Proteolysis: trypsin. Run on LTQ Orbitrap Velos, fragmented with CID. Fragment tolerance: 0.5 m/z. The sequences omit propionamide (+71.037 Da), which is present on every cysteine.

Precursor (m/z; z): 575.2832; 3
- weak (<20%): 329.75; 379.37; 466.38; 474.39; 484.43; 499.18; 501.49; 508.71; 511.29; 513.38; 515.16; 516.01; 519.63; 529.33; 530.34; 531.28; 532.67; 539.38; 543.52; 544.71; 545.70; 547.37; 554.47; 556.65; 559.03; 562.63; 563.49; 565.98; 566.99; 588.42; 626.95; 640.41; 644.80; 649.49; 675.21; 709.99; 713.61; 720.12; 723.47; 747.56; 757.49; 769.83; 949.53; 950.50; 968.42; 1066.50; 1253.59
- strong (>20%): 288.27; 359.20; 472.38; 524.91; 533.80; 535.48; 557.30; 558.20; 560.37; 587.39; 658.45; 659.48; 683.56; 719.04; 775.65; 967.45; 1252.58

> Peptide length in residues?
15 residues in total.

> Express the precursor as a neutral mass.
1722.828 Da, which is the difference m/z − 1.00728 multiplied by 3.

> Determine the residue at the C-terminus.
Arginine [R].

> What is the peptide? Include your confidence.
TETIDYDEVADLALR (confident)

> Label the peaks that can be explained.
288.27: y2
359.20: y3
472.38: y4
587.39: y5
658.45: y6
329.75: y6^2
757.49: y7
379.37: y7^2
501.49: y9^2
747.56: y13^2
723.47: b6
967.45: b8
484.43: b8^2
1066.50: b9
533.80: b9^2
1252.58: b11
626.95: b11^2
683.56: b12^2
719.04: b13^2
775.65: b14^2
524.91: b9-H2O^2
709.99: b13-H2O^2
560.37: b5 or b10-H2O^2
640.41: y11^2 or y6-H2O
588.42: y5+i
659.48: y6+i
968.42: b8+i
1253.59: b11+i